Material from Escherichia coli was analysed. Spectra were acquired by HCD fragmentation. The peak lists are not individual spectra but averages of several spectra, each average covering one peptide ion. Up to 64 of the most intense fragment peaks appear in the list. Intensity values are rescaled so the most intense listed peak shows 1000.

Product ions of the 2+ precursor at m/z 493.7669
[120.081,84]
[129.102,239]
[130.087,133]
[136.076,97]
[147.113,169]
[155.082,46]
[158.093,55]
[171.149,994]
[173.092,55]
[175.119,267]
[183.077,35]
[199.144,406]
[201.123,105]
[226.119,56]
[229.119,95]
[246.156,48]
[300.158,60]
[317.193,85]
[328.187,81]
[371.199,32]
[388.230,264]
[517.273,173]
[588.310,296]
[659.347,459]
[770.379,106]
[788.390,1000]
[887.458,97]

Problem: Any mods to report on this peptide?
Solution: Modifications to report: none.

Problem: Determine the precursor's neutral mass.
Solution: 985.519 Da, i.e. (m/z − 1.00728) × 2.

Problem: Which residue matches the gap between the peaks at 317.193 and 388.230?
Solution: Gap of 71.037 observed, consistent with residue mass 71.037 for alanine (A).

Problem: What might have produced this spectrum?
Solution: {"VVEAAEAAAR": "99%"}

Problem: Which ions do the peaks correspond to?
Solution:
ion	m/z
y8	788.390
a2	171.149
y7	659.347
b2	199.144
y6	588.310
y1	175.119
y4	388.230
y5	517.273
y8-H2O	770.379
VE-CO internal	201.123
y9	887.458
VE internal	229.119
y3	317.193
b3	328.187
VEA internal	300.158
y1-NH3	158.093
y2	246.156
VEAA internal	371.199

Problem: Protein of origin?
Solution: Citrate lyase subunit beta (citE, P0A9I1), residues 257 to 266.

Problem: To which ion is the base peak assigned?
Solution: Peak at m/z 788.390, assigned y8: the last 8 residues (EAAEAAAR), charge 1+.

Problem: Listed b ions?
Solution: b2 and b3.